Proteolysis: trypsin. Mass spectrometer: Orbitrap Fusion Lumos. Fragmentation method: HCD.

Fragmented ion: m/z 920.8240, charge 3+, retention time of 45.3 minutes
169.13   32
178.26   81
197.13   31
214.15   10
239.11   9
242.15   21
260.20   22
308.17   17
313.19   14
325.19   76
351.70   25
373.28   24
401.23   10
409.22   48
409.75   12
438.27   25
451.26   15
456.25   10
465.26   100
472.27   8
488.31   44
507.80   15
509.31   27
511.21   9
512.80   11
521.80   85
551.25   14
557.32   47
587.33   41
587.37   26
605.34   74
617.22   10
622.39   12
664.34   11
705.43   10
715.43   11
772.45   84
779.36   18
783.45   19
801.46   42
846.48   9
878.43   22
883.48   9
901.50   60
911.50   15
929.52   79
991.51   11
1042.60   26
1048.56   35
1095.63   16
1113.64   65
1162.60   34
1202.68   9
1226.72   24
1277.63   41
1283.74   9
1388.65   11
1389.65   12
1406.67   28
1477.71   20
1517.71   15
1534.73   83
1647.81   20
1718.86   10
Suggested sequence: LGHTPVPVQLAIGAEDNFEGQVDLIK (0.99)
Molecular formula: C124H198N32O39
Theoretical neutral mass: 2759.4494 Da
Intensity explained: 86%
Backbone bonds with an ion: 21 of 25
Observed mass: 2759.450 Da
Order not fixed by the main ion series: L1-H3, P5-V6, I25-K26
Assigned peaks:
169.13,int PV-CO
197.13,int PV
214.15,int QL-CO
239.11,int HT
242.15,int QL
260.20,y2+
308.17,b3+
313.19,int QLA
325.19,int PVQ
351.70,b7++
373.28,y3+
401.23,b8++
409.22,b4+
438.27,int PVQL
456.25,b9-H2O++
465.26,b9++
488.31,y4+
509.31,int PVQLA
512.80,b10-H2O++
521.80,b10++
557.32,b11++
587.33,b6-H2O+
587.37,y5+
605.34,b6+
622.39,int PVQLAI
715.43,y6+
772.45,y7+
783.45,b8-H2O+
801.46,b8+
883.48,y8-H2O+
901.50,y8+
911.50,b9-H2O+
929.52,b9+
1042.60,b10+
1048.56,y9+
1095.63,b11-H2O+
1113.64,b11+
1162.60,y10+
1226.72,b12+
1277.63,y11+
1283.74,b13+
1388.65,y12-H2O+
1389.65,y12-NH3+
1406.67,y12+
1477.71,y13+
1517.71,y14-NH3+
1534.73,y14+
1647.81,y15+
1718.86,y16+